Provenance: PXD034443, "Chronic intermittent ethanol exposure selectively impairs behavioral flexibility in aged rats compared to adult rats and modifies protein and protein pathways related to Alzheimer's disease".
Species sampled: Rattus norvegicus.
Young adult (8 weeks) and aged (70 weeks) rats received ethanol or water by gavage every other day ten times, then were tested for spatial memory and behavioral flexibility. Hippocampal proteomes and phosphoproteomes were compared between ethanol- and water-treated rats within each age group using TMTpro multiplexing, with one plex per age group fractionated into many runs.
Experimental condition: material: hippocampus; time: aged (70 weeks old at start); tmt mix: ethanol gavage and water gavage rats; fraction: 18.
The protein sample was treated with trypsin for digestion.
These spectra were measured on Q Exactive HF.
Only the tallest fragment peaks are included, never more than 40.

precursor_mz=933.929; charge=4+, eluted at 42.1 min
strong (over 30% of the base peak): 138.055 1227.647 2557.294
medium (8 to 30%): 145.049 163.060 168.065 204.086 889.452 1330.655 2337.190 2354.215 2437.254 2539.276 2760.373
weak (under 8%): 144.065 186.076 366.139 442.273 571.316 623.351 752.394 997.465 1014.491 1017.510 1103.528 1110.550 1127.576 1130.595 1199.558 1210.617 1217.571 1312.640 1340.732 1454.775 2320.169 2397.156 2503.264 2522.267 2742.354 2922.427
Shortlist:
#1 [TMTpro]-HEN[Glycan:HexNAc2Hex6]NTNLPIQHEFSLTR - 0.90
PTMs: a TMTpro tag on the N-terminus and an N-glycan of composition HexNAc2Hex6 on N3
Formula: C148[13C]7H247N31[15N]2O72
Monoisotopic mass: 3731.6856 Da
Cleavages seen: 10 of 16
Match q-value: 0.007
Precursor neutral mass: 3731.687 Da
Matched peaks: 2557.294 (Y1) | 1227.647 (y10) | 138.055 (HexNAc fragment) | 2354.215 (Y0) | 204.086 (HexNAc) | 2760.373 (Y2) | 889.452 (y7) | 168.065 (HexNAc-2H2O) | 186.076 (HexNAc-H2O) | 1017.510 (y8) | 2922.427 (Y3) | 1127.576 (b7) | 752.394 (y6) | 1340.732 (y11) | 623.351 (y5) | 1014.491 (b6) | 1210.617 (y10-NH3) | 366.139 (HexHexNAc) | 1110.550 (b7-NH3) | 442.273 (b1) | 997.465 (b6-NH3) | 1454.775 (y12) | 571.316 (b2) | 144.065 (HexNAc fragment) | 1130.595 (y9)